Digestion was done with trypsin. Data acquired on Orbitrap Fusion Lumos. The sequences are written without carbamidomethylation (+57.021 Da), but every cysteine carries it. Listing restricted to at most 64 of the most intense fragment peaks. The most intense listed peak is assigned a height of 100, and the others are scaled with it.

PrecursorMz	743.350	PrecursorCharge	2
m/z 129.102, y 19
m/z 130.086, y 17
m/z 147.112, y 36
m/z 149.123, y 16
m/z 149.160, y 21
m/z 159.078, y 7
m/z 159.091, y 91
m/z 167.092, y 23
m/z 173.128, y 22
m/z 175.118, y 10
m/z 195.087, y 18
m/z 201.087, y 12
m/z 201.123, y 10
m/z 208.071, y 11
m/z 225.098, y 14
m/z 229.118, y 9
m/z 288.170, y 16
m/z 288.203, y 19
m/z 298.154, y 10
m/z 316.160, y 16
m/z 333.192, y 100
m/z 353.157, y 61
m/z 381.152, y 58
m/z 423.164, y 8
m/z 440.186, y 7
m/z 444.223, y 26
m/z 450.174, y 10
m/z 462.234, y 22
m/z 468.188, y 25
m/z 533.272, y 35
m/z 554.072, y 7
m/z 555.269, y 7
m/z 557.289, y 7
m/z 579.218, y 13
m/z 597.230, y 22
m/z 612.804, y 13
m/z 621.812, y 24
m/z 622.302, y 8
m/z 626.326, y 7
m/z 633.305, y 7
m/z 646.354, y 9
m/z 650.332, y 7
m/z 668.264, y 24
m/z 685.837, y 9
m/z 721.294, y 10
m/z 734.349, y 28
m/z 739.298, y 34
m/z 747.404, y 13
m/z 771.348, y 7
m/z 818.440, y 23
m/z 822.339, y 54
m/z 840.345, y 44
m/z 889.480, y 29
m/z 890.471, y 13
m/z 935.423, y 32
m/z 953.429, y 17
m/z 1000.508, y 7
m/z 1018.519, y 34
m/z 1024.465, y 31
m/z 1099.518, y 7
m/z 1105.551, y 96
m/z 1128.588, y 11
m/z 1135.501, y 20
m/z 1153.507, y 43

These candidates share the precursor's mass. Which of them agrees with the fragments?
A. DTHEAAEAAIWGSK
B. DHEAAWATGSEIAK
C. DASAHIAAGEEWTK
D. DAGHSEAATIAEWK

D = DAGHSEAATIAEWK. Count the b and y ions that match: 2 for A, 2 for B, 3 for C and 21 for D.

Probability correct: 99%
Peak assignments: 129.102 [y1-H2O], 130.086 [y1-NH3], 147.112 [y1], 159.078 [a2], 159.091 [W immonium], 167.092 [internal-GH-CO], 195.087 [internal-GH], 201.087 [internal-EA], 225.098 [internal-HS], 316.160 [y2-NH3], 333.192 [y2], 353.157 [a4], 381.152 [b4], 440.186 [a5], 444.223 [y3-H2O], 450.174 [b5-H2O], 462.234 [y3], 468.188 [b5], 533.272 [y4], 579.218 [b6-H2O], 597.230 [b6], 612.804 [y11-H2O 2+], 621.812 [y11 2+], 646.354 [y5], 668.264 [b7], 685.837 [y13 2+], 721.294 [b8-H2O], 734.349 [p-H2O 2+], 739.298 [b8], 747.404 [y6], 818.440 [y7], 822.339 [b9-H2O], 840.345 [b9], 889.480 [y8], 935.423 [b10-H2O], 953.429 [b10], 1000.508 [y9-H2O], 1018.519 [y9], 1024.465 [b11], 1105.551 [y10], 1135.501 [b12-H2O], 1153.507 [b12]